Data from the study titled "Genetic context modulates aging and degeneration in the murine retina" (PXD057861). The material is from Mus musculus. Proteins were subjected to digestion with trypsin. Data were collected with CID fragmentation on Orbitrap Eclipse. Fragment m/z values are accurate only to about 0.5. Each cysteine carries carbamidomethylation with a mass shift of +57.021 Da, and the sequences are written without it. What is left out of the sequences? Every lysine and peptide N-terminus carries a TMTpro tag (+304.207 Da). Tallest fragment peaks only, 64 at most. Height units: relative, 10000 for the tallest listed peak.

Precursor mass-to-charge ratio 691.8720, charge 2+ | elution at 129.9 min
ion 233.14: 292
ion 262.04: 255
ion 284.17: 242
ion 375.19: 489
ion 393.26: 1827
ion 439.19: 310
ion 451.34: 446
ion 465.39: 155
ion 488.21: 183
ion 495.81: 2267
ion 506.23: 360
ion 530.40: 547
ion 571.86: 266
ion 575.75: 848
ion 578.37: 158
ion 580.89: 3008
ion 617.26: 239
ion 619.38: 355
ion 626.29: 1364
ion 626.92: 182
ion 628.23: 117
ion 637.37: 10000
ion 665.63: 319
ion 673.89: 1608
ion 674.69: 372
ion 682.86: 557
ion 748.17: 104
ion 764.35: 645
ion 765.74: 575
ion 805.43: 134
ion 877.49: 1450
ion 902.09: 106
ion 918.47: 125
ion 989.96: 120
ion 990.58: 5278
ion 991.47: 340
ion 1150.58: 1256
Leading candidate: CLGELICTL
Probability: 99%
Cleavages seen: 5 of 8; Taxon: Mus musculus
Interpreted peaks: 233.14 is y2, 375.19 is y3-H2O, 393.26 is y3, 488.21 is y4-H2O, 506.23 is y4, 578.37 is b2, 617.26 is b3-H2O, 619.38 is y5, 682.86 is precursor-H2O++, 764.35 is b4, 805.43 is y7, 877.49 is b5, 990.58 is b6, 991.47 is b6 M+1, 1150.58 is b7